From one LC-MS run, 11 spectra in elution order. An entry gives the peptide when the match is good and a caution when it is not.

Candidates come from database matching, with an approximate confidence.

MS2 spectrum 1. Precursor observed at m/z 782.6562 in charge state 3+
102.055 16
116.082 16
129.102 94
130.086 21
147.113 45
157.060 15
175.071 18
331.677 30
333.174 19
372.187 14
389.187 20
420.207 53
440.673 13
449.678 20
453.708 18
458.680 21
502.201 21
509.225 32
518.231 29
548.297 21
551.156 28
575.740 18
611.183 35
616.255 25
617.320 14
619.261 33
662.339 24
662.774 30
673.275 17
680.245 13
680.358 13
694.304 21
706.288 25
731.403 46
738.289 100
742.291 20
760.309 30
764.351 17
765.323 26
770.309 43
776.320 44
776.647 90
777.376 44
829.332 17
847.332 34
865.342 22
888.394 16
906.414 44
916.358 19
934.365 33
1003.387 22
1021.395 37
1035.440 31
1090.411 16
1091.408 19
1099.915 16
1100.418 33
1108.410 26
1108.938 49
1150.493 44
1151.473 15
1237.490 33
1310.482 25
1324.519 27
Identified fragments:
147.113,y1
333.174,y3
420.207,y4
548.297,y5
662.339,y6
331.677,y6^2
777.376,y7
389.187,y7^2
906.414,y8
453.708,y8^2
1035.440,y9
518.231,y9^2
1150.493,y10
575.740,y10^2
1237.490,y11
619.261,y11^2
1324.519,y12
662.774,y12^2
706.288,y13^2
865.342,y17^2
1108.938,y22^2
372.187,b4
616.255,b6
673.275,b7
760.309,b8
847.332,b9
934.365,b10
1021.395,b11
1108.410,b12
1310.482,b14
1099.915,b22^2
129.102,y1-18
130.086,y1-17
888.394,y8-18
509.225,y9-18^2
1100.418,y22-17^2
742.291,b8-18
829.332,b9-18
916.358,b10-18
458.680,b10-18^2
1003.387,b11-18
502.201,b11-18^2
1090.411,b12-18
1091.408,b12-17
776.320,precursor-18^3
776.647,precursor-17^3
157.060,internal SS-18
175.071,internal SS
102.055,imm(E)
Call: KGGEEDGSSSSSSDEEDNKSGEK isolated at M+1
Assignment confidence: very strong
Formula: C88H141N27O48
Backbone bonds with an ion: 18 of 22
Order not shown by the fragments: G2-E4, E5-D6, G21-E22

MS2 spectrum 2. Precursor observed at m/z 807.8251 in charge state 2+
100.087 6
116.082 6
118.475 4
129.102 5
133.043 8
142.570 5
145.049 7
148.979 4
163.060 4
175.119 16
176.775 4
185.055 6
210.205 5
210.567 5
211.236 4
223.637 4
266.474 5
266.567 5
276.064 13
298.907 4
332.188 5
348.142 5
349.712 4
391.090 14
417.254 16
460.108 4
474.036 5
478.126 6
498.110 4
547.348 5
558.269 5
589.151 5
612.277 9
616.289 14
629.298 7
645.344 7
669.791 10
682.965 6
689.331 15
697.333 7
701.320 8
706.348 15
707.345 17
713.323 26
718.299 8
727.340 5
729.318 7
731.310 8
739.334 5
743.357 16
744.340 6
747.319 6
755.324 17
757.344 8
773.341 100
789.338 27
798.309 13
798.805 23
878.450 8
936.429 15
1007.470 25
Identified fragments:
417.254,y4
706.348,y7
936.429,y9
1007.470,y10
612.277,y12^2
669.791,y13^2
276.064,b2
391.090,b3
478.126,b4
129.102,y1-18
718.299,y14-18^2
460.108,b4-18
589.151,b5-18
133.043,a1
798.309,precursor-18^2
798.805,precursor-17^2
707.345,y7+i
Call: C[+57.0215]DDSEAETSSDGGRK isolated at M+1
Assignment confidence: very strong
Formula: C59H96N20O31S
Backbone bonds with an ion: 7 of 14
Order not shown by the fragments: C1-D2, E7-T8, S9-D11, G12-K15

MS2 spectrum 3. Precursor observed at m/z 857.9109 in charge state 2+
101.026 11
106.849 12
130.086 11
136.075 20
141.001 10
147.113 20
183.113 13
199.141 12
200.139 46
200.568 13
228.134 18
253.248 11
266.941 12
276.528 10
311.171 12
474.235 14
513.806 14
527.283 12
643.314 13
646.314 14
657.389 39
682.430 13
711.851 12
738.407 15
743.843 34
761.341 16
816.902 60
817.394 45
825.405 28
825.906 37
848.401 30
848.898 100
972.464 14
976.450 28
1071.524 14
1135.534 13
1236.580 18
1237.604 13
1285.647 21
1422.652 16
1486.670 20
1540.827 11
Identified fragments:
147.113,y1
646.314,y6
761.341,y7
1135.534,y10
1236.580,y11
1486.670,y13
743.843,y13^2
228.134,b2
130.086,y1-17
200.139,a2
825.405,precursor-64^2
848.401,precursor-18^2
848.898,precursor-17^2
136.075,imm(Y)
825.906,precursor-64^2+i
Call: QVSYTVM[+15.9949]KDDNGNVK isolated at M+1
Assignment confidence: strong
Formula: C71H116N20O27S
Backbone bonds with an ion: 6 of 14
Order not shown by the fragments: Q1-V2, S3-Y4, V6-K8, D10-V14

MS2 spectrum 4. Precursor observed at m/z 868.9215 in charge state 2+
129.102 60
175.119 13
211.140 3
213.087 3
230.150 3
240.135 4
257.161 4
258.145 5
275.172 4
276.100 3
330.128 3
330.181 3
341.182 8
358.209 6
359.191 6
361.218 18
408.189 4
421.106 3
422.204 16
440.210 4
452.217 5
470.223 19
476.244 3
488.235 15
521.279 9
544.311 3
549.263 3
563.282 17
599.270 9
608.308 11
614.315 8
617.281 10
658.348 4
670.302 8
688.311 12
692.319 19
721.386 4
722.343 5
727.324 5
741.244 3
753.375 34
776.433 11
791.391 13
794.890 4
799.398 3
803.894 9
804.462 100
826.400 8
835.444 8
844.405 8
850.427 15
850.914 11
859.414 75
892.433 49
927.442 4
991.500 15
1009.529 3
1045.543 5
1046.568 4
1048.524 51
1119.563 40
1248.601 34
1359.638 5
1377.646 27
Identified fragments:
175.119,y1
361.218,y3
476.244,y4
563.282,y5
692.319,y6
791.391,y7
892.433,y8
991.500,y9
1048.524,y10
1119.563,y11
1248.601,y12
1377.646,y13
753.375,y14^2
803.894,y15^2
359.191,b3
488.235,b4
617.281,b5
688.311,b6
844.405,b8
257.161,y2-17
1359.638,y13-18
794.890,y15-18^2
213.087,b2-18
341.182,b3-18
470.223,b4-18
599.270,b5-18
670.302,b6-18
727.324,b7-18
826.400,b8-18
927.442,b9-18
859.414,precursor-18^2
230.150,internal TK
240.135,internal KE-18
258.145,internal KE
330.128,internal EEA
Call: ETKEEAGVTVESDSVR isolated at M+1
Assignment confidence: very strong
Formula: C70H118N20O31
Backbone bonds with an ion: 14 of 15
Order not shown by the fragments: S14-V15

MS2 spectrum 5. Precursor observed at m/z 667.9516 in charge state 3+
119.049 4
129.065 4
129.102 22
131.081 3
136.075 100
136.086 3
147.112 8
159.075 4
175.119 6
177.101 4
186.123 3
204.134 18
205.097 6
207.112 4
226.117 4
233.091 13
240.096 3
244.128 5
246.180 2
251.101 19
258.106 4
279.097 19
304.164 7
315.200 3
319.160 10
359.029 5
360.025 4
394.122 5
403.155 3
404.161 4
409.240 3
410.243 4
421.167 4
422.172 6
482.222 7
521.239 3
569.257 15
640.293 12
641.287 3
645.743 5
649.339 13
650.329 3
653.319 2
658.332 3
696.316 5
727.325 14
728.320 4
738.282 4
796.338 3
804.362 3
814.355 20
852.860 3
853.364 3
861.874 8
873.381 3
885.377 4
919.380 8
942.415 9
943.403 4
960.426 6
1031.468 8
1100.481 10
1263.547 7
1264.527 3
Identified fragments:
147.112,y1
204.134,y2
319.160,y3
482.222,y4
569.257,y5
640.293,y6
727.325,y7
814.355,y8
942.415,y10
1100.481,y12
1263.547,y13
804.362,y16^2
861.874,y17^2
919.380,y18^2
279.097,b2
394.122,b3
129.102,y1-18
186.123,y2-18
796.338,y8-18
853.364,y17-17^2
251.101,a2
129.065,internal GA
131.081,internal GT-28
159.075,internal GT
244.128,internal DK
136.075,imm(Y)
Call: YDDTDKYGTGASSASYDGK isolated at M+1
Assignment confidence: very strong
Formula: C84H121N21O36
Backbone bonds with an ion: 14 of 18
Order not shown by the fragments: T4-K6, G8-T9, G10-A11

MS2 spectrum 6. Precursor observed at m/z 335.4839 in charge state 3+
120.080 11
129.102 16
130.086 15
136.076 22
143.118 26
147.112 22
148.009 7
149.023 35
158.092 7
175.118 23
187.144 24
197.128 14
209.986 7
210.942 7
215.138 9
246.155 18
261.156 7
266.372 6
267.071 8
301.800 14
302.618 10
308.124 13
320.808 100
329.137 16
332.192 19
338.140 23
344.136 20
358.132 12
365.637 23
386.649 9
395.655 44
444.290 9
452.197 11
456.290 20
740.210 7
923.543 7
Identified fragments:
175.118,y1
246.155,y2
338.140,y5^2
395.655,y6^2
452.197,y7^2
301.800,y7^3
215.138,b2
158.092,y1-17
329.137,y5-18^2
386.649,y6-18^2
197.128,b2-18
187.144,a2
136.076,imm(Y)
Call: TLDVYEAR with a calcium ion in place of two protons (+37.947 Da) (unlocalised)
Assignment confidence: strong

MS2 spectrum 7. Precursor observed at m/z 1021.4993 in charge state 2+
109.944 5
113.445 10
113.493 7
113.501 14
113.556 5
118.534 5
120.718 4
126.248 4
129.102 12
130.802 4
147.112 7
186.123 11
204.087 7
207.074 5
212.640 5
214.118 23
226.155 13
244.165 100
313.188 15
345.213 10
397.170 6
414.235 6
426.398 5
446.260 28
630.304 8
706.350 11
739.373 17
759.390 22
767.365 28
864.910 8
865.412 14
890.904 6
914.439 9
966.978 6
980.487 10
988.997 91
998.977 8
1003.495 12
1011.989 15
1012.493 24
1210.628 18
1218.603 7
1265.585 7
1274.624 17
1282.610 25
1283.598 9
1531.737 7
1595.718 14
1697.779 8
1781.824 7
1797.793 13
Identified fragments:
147.112,y1
244.165,y2
345.213,y3
446.260,y4
759.390,y7
1274.624,y12
706.350,y13^2
864.910,y16^2
914.439,y17^2
214.118,b2
313.188,b3
414.235,b4
630.304,b6
767.365,b7
1282.610,b12
1595.718,b15
129.102,y1-18
226.155,y2-18
1210.628,y12-64
1218.603,b12-64
1265.585,b12-17
1531.737,b15-64
890.904,b17-17^2
186.123,a2
739.373,a7
988.997,precursor-64^2
1011.989,precursor-18^2
1012.493,precursor-17^2
865.412,y16^2+i
Call: NVVTTDHPM[+15.9949]ASLPTDTTPK isolated at M+1
Assignment confidence: very strong
Formula: C86H141N23O32S
Backbone bonds with an ion: 10 of 18
Order not shown by the fragments: N1-V2, T5-D6, P8-L12, P13-D15

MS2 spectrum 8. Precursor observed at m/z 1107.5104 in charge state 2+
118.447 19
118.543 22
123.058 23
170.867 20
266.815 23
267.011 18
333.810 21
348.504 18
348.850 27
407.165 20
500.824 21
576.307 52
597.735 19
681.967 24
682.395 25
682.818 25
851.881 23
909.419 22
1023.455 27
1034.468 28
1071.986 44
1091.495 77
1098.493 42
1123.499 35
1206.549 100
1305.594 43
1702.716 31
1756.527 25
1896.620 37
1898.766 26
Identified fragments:
576.307,y6
1034.468,y11
1091.495,y12
1206.549,y13
1305.594,y14
851.881,y18^2
1023.455,y23^2
1071.986,y24^2
909.419,b11
1123.499,b13
1098.493,precursor-18^2
Call: APGAGTGPGGWVN[+0.9840]GGATNDSGGLSR
Assignment confidence: strong
Formula: C91H140N30O35
Precursor mass error: -1.6 ppm
Backbone bonds with an ion: 8 of 24
Order not shown by the fragments: G3-G7, P8-W11, G15-D19, S20-R25

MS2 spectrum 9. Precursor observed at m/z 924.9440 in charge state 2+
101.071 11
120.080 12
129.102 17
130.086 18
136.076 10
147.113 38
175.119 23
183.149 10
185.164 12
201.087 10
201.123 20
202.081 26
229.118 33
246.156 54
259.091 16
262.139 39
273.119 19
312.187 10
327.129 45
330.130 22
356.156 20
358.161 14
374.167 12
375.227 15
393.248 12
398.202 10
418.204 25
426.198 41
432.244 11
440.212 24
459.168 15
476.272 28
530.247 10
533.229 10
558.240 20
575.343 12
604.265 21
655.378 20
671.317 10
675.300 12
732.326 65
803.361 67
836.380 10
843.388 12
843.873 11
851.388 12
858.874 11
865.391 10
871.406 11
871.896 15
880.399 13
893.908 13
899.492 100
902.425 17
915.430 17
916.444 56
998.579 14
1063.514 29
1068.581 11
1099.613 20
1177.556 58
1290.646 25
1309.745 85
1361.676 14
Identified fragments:
175.119,y1
246.156,y2
418.204,y4
533.229,y5
604.265,y6
675.300,y7
732.326,y8
803.361,y9
916.444,y10
1063.514,y11
1177.556,y12
1290.646,y13
1361.676,y14
229.118,b2
358.161,b3
558.240,b5
671.317,b6
201.123,a2
530.247,a5
915.430,precursor-18^2
330.130,internal EEA
459.168,internal EEEA
120.080,imm(F)
Call: VEEEAINFLAGAADGDAR isolated at M+1
Assignment confidence: very strong
Formula: C78H122N22O30
Backbone bonds with an ion: 15 of 17
Order not shown by the fragments: V1-E2, G15-D16

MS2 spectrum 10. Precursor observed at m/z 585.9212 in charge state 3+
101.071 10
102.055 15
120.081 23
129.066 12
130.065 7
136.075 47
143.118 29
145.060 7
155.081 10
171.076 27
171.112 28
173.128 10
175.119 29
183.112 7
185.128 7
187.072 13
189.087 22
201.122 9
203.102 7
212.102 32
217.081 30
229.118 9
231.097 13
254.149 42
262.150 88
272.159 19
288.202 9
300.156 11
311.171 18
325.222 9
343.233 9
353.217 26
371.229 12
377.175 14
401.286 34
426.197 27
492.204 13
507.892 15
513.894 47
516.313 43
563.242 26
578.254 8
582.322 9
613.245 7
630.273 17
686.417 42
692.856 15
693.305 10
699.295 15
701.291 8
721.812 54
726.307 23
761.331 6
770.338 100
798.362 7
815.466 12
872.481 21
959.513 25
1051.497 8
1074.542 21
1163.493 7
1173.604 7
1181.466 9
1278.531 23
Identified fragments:
175.119,y1
262.150,y2
377.175,y3
492.204,y4
563.242,y5
726.307,y6
693.305,y11^2
721.812,y12^2
770.338,y13^2
513.894,y13^3
217.081,b2
761.331,y13-18^2
189.087,a2
701.291,internal PGTE[+21.9819]FF
120.081,imm(F)
136.075,imm(Y)
Call: TDPGTEFFLYADDSR + a sodium ion in place of a proton (+21.982 Da) (site open)
Assignment confidence: strong

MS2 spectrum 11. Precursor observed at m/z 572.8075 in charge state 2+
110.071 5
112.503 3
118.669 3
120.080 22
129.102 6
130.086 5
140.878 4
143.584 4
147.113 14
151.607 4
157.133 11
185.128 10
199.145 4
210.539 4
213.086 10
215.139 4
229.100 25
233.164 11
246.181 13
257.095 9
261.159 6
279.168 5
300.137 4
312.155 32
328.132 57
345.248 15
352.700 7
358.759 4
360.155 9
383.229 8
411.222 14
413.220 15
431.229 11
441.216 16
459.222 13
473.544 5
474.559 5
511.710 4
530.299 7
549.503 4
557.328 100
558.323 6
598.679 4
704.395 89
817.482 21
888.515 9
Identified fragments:
147.113,y1
246.181,y2
345.248,y3
557.328,y5
279.168,y5^2
704.395,y6
352.700,y6^2
817.482,y7
888.515,y8
257.095,b2
328.132,b3
441.216,b4
129.102,y1-18
130.086,y1-17
229.100,a2
300.137,a3
413.220,a4
157.133,internal LA-28
185.128,internal LA
199.145,internal VV
213.086,internal PD
233.164,internal LF-28
261.159,internal LF
312.155,internal PDV
360.155,internal FPD
411.222,internal PDVV
459.222,internal FPDV
120.080,imm(F)
Call: C[+39.9949]LALFPDVVK
Assignment confidence: moderate

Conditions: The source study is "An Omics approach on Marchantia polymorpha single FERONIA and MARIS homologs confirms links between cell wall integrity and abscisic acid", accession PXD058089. Organism of origin: Marchantia polymorpha. The sample: run type: fraction series; material: thallus with rhizoids; pooled conditions: Tak-1, Tak-2, Mpfer-1, Mpmri-1; extract: strong cation exchange fractionation; fraction: SCX fraction 5. The digesting enzyme was trypsin. Data were collected with HCD fragmentation on Q Exactive Plus.